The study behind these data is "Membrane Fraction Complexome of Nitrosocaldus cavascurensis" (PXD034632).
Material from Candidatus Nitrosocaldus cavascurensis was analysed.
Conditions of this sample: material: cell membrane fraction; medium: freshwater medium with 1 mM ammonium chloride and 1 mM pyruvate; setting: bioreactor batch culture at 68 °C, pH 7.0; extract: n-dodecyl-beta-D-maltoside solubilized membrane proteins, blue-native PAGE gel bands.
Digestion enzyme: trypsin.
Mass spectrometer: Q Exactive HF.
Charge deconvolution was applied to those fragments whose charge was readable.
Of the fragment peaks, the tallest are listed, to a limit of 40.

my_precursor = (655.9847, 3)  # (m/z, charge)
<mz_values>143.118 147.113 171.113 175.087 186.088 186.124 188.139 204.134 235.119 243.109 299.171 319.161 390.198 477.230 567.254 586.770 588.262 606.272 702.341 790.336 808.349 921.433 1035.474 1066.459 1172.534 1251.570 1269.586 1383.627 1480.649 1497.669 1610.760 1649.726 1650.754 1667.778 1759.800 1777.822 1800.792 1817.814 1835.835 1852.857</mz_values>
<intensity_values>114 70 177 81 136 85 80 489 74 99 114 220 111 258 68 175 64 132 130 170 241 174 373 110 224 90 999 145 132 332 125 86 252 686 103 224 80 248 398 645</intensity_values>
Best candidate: IGQGLNNPHNLW[Oxidation]ESADGK
Est. probability: 90%
Next best: none close
Modified residues: oxidation on W12
Molecular formula: C84H128N26O29
Theoretical neutral mass: 1964.9341 Da
Precursor error: -0.9 ppm
Share of listed intensity explained: 88%
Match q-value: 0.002
From protein: YNCE-like beta-propeller domain-containing protein (NCAV_0415, A0A2K5APS5)
Taxon: Candidatus Nitrosocaldus
Explained peaks: 143.118 = a2+; 147.113 = y1+; 171.113 = b2+; 186.088 = int GQ; 186.124 = y2-H2O+; 204.134 = y2+; 235.119 = int PH; 243.109 = int GQG; 299.171 = b3+; 319.161 = y3+; 390.198 = y4+; 477.230 = y5+; 586.770 = y10++; 588.262 = y6-H2O+; 606.272 = y6+; 790.336 = y7-H2O+; 808.349 = y7+; 921.433 = y8+; 1035.474 = y9+; 1172.534 = y10+; 1251.570 = y11-H2O+; 1269.586 = y11+; 1383.627 = y12+; 1480.649 = y13-NH3+; 1497.669 = y13+; 1610.760 = y14+; 1650.754 = y15-NH3+; 1667.778 = y15+; 1777.822 = y16-H2O+; 1835.835 = y17-NH3+; 1852.857 = y17+